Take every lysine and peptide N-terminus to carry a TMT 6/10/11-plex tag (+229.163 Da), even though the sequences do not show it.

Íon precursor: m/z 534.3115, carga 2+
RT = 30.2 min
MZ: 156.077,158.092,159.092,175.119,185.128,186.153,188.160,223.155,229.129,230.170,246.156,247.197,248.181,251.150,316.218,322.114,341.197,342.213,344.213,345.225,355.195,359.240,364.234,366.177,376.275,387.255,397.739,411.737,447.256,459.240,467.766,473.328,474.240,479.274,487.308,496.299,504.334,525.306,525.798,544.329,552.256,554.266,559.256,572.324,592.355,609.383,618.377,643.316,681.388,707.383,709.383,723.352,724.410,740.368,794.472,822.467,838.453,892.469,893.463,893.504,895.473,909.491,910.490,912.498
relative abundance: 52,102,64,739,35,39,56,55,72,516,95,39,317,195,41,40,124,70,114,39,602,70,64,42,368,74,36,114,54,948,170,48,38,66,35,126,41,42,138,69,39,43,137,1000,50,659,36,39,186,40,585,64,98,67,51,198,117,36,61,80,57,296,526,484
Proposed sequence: NDLHLAR
Confidence: almost certain, 99%
Alternatives: nothing close
Modified residues: only the fixed ones | Molecular formula: C43[13C]4H79N14[15N]O13 | Theoretical neutral mass: 1066.6086 Da | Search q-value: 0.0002 | Taxon: Drosophila melanogaster | Observed mass: 1066.608 Da | Residues whose order the peaks leave open: none
Interpreted peaks: [(158.092, "y1-NH3"), (175.119, "y1"), (185.128, "internal LA"), (223.155, "internal LH-CO"), (229.129, "y2-NH3"), (230.170, "tag ion"), (246.156, "y2"), (251.150, "internal LH"), (316.218, "a1"), (342.213, "y3-NH3"), (344.213, "b1"), (355.195, "b4++"), (359.240, "y3"), (364.234, "internal LHL"), (366.177, "internal DLH"), (411.737, "b5++"), (447.256, "b6++"), (459.240, "b2"), (479.274, "y4-NH3"), (496.299, "y4"), (525.306, "precursor-H2O++"), (525.798, "precursor-NH3++"), (544.329, "a3"), (572.324, "b3"), (592.355, "y5-NH3"), (609.383, "y5"), (681.388, "a4"), (707.383, "y6-NH3"), (709.383, "b4"), (724.410, "y6"), (794.472, "a5"), (822.467, "b5"), (893.504, "b6")]

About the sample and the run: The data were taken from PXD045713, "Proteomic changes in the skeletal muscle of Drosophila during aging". Sample source (organism): Drosophila melanogaster. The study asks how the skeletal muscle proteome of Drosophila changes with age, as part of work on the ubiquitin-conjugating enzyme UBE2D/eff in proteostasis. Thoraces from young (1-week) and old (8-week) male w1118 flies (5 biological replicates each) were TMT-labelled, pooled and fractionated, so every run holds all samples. Sample conditions: run type: fraction series; strain: w1118; material: thorax (skeletal muscle), male; mixed conditions: age 1 week and 8 weeks; fraction: 10. Digestion enzyme: trypsin. Fragment spectra were generated by HCD and measured on Orbitrap Fusion.